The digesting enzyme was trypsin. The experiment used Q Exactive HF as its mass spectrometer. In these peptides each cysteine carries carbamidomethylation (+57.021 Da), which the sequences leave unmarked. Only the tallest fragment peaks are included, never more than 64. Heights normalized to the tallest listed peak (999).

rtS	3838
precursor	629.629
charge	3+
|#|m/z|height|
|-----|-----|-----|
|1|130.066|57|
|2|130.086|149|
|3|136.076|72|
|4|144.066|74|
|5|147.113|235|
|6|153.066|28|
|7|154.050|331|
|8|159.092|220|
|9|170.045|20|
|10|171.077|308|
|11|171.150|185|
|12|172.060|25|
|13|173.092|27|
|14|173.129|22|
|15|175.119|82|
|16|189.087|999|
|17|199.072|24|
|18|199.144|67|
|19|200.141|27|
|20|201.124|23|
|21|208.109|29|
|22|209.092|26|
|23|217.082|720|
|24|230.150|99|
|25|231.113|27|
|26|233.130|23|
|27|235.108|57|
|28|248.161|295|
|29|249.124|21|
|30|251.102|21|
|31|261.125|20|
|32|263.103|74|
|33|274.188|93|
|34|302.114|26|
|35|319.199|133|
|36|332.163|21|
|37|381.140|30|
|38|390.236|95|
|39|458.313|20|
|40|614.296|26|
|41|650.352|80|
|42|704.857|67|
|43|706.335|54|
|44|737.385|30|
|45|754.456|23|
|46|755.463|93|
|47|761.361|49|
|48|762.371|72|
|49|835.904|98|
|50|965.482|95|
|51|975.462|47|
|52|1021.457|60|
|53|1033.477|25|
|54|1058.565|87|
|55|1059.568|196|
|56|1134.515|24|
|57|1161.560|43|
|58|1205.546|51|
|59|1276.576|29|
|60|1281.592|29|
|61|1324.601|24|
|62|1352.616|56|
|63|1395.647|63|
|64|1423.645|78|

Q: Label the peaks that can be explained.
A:
  130.086 y1-NH3
  136.076 Y immonium
  147.113 y1
  159.092 W immonium
  173.092 internal AT
  189.087 a2
  199.072 b2-H2O
  217.082 b2
  230.150 y2-H2O
  233.130 internal PY-CO
  235.108 internal YA
  248.161 y2
  261.125 internal PY
  263.103 internal FD
  302.114 internal DW
  319.199 y3
  332.163 internal PYA
  390.236 y4
  650.352 y6
  704.857 y12^2
  737.385 y7
  762.371 y13^2
  835.904 y14^2
  965.482 y9

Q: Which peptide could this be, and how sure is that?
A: SEFDWTRPMSPYAATK (confidence 99%)